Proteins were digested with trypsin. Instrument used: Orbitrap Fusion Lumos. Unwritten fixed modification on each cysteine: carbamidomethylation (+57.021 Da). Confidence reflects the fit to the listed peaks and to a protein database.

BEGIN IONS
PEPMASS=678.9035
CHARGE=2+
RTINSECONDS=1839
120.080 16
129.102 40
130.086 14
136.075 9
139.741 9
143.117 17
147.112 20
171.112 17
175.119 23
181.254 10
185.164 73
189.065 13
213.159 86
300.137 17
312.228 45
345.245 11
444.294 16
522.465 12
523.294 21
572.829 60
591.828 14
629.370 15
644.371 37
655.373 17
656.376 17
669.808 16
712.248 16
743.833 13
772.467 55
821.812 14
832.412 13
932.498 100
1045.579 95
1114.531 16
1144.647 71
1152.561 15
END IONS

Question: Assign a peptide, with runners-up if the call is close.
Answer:
1. VIVICKEAGIVR - 0.99

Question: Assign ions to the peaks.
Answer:
  143.117 internal GI-28
  171.112 internal GI
  175.119 y1
  185.164 a2
  213.159 b2
  312.228 b3
  444.294 y4
  523.294 y9^2+
  572.829 y10^2+
  629.370 y11^2+
  644.371 y6
  772.467 y7
  932.498 y8
  1045.579 y9
  1144.647 y10

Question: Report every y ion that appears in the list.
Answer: y1, y4, y6, y7, y8, y9, y10 and y11.

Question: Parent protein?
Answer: Thioredoxin family protein (Fjoh_0571, A5FMG8), residues 134 to 145.

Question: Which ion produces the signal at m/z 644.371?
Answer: m/z: 644.371 | Ion: y6 | Description: the last 6 residues (EAGIVR), charge 1+

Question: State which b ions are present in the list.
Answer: b2 and b3.